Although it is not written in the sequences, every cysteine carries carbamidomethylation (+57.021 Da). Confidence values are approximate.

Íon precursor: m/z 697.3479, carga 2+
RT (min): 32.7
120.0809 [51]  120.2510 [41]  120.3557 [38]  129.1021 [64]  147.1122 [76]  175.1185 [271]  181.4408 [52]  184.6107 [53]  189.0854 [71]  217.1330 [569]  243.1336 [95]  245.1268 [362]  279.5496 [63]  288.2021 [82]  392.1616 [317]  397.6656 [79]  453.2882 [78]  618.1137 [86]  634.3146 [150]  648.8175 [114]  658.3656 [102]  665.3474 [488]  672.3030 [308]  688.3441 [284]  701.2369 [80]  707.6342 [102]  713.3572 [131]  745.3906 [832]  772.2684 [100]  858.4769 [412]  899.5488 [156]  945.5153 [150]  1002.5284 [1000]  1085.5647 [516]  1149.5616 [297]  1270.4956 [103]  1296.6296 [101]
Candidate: PFM(ox)GSISQQNIR
Posterior probability: 99%
PTMs: oxidation on M3
Precursor error: -0.5 ppm
Explained intensity: 76%
Bond coverage: 9 of 11
Precursor neutral mass: 1392.681 Da
Fragment ions: {"imm F": 120.08, "y1": 175.12, "a2": 217.13, "b2": 245.13, "y2": 288.20, "b3": 392.16, "y11 2+": 648.82, "y5": 658.37, "p-CH4SO 2+": 665.35, "p-H2O 2+": 688.34, "y6": 745.39, "y7": 858.48, "y8": 945.52, "y9": 1002.53, "y10-CH4SO": 1085.56, "y10": 1149.56, "y11": 1296.63}

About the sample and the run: The sample comes from Homo sapiens. The digestion used trypsin. The fragmentation method was HCD.